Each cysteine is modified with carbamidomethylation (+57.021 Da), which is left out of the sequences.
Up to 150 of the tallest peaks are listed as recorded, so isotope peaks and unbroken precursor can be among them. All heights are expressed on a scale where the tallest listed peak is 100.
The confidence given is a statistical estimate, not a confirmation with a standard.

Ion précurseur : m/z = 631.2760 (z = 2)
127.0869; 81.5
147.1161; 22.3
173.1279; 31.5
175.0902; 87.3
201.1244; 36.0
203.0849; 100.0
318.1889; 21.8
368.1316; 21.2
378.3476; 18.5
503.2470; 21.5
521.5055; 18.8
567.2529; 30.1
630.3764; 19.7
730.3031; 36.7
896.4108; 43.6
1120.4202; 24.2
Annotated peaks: {"173.1279": "int. VT-CO", "175.0902": "a2+", "201.1244": "int. VT", "203.0849": "b2+", "503.2470": "y5-CH4SO+", "567.2529": "y5+", "730.3031": "y6+"}
Proposed peptide: AMVTEYGM[+15.9949]SEK
Chance of being right: 90%
Modifications: oxidation on M8
Chemical formula: C52H84N12O20S2
Calculated monoisotopic mass: 1260.5366 Da
Mass error: +0.7 ppm
Share of listed intensity explained: 56%
Cleavages seen: 3 of 10
Species: Streptococcus pneumoniae

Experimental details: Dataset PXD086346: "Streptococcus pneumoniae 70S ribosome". The material is from Streptococcus pneumoniae TIGR4. Recorded for this sample: strain: TIGR4; material: purified 70S ribosome; extract: in-gel trypsin digest, three gel slices. Protease for the digest: trypsin. Spectra were acquired on Q Exactive HF.